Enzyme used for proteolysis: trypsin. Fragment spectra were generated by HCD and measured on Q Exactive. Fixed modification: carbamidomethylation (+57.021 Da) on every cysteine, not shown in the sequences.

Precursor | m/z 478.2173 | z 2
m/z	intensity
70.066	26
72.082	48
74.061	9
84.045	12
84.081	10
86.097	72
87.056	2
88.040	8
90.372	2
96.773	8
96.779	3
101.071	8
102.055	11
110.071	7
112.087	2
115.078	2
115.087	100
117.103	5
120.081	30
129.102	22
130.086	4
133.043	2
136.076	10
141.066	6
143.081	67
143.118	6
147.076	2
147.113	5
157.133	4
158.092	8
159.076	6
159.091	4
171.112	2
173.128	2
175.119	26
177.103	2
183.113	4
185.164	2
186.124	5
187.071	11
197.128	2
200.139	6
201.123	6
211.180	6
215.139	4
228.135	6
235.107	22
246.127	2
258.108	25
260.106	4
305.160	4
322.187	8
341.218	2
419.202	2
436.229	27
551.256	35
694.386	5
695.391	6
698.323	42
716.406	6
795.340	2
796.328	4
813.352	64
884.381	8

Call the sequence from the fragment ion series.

At charge 2+, a precursor m/z of 478.2173 gives a neutral mass of 954.420 Da.

y series, C-terminal end first, starting from the mass of water plus a proton (19.018):
y1 175.119: +156.101 = R
y2 322.187: +147.068 = F
y3 436.229: +114.042 = N
y4 551.256: +115.027 = D
y5 698.323: +147.067 = F
y6 813.352: +115.029 = D
y7 884.381: +71.029 = A
Remaining mass between the last y ion and MH+: 71.05 = A

Reading the b ions from the N-terminus, with a proton (1.007) as the start:
b2 143.081: +142.074 = tentatively A + A
b3 258.108: +115.027 = D

The peptide in the match is AADFDNFR, at 954.420 Da by calculation.

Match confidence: 99%
Fragment annotation: y1 = 175.12, y2 = 322.19, y3 = 436.23, y4 = 551.26, y5 = 698.32, y6 = 813.35, y7 = 884.38, b2 = 143.08, b3 = 258.11, y1-NH3 = 158.09, y2-NH3 = 305.16, y3-NH3 = 419.20, y6-H2O = 795.34, y6-NH3 = 796.33, a2 = 115.09, AD-CO internal = 159.08, AD internal = 187.07, imm(N) = 87.06, imm(D) = 88.04, imm(R-NH3) = 112.09, imm(F) = 120.08